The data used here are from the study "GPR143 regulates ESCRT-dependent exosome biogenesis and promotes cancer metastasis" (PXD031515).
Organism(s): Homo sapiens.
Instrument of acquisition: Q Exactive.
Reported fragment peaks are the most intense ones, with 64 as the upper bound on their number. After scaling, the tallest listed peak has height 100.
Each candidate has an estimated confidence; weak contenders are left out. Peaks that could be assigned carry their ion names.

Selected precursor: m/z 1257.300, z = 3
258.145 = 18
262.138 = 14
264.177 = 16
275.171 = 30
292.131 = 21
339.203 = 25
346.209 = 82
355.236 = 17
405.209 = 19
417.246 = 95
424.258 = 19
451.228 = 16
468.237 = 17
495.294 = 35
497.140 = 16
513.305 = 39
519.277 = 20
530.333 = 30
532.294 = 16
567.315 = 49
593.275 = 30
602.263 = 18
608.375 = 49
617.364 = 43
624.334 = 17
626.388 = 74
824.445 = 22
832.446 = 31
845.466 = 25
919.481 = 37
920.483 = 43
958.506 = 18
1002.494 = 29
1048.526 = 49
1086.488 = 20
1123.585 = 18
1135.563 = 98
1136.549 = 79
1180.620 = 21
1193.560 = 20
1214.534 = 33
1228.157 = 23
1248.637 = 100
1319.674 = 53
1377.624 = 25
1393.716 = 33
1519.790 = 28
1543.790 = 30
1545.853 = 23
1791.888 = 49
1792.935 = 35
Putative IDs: unidentified
Precursor neutral mass: 3768.878 Da